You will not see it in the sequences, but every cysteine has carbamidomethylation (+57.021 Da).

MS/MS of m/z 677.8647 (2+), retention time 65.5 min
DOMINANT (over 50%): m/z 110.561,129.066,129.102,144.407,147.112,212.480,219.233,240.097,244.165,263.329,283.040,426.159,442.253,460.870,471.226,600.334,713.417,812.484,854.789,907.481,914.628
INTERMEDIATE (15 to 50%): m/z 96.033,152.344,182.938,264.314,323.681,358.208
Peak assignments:
- 812.484: y7
- 713.417: y6
- 600.334: y5
- 129.102: y1-H2O
- 244.165: y2
- 240.097: b2-H2O
- 426.159: b4-H2O
- 147.112: y1
- 358.208: y3
Candidate peptides:
- EQEGVVLLENPK [high, 99%]
Modified residues: none; Molecular formula: C59H99N15O21; Monoisotopic mass: 1353.7140 Da; Error: +0.6 ppm; Matched intensity: 42%; Cleavages seen: 6 of 11; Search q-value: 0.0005; Protein match: Isoleucine--tRNA ligase, cytoplasmic (IARS1, A0A671U5C9); Order not shown by the fragments: E1-V5, L8-E9

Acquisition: The sample under study is from Sparus aurata. Liver proteins extracted in urea/thiourea/CHAPS, cleaned up, SP3 digestion with Trypsin/LysC; 500 ng peptides on nanoLC (50 cm C18 EASY-Spray) coupled to Q Exactive, positive-mode DDA top-10 HCD, label-free. Digestion was done with trypsin. Acquired on Q Exactive.